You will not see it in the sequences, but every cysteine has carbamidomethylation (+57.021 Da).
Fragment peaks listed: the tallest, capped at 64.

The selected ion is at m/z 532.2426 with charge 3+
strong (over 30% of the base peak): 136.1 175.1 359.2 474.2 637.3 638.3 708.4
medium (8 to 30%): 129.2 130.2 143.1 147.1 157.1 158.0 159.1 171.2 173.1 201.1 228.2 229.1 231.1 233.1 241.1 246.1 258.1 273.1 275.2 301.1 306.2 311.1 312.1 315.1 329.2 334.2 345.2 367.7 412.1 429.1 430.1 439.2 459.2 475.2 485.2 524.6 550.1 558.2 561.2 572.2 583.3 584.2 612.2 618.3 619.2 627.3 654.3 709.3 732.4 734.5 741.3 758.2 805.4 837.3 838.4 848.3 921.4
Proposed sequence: NWQEAEEAYDLAR (99%)
PTMs: none | Error: +0.0 ppm | Matched intensity: 57% | Protein's organism: Trichodesmium erythraeum | Observed mass: 1593.706 Da
Interpreted peaks:
136.1,Imm-Y
159.1,Imm-W
175.1,y1
229.1,y2-NH3
246.1,y2
273.1,a2
301.1,b2
359.2,y3
412.1,b3-NH3
429.1,b3
474.2,y4
475.2,y4 isotope
558.2,b4
561.2,b9++
584.2,y10++
612.2,b5-NH3
619.2,y5-H2O or b10++
637.3,y5
638.3,y5 isotope
708.4,y6
709.3,y6 isotope
741.3,y12++ or b6-NH3
758.2,b6
837.3,y7
838.4,y7 isotope

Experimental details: Species: Trichodesmium erythraeum IMS101. The sample: strain: IMS101. Digestion: trypsin. The instrument used was Orbitrap Fusion. MS2 resolution: low (0.5 m/z tolerance).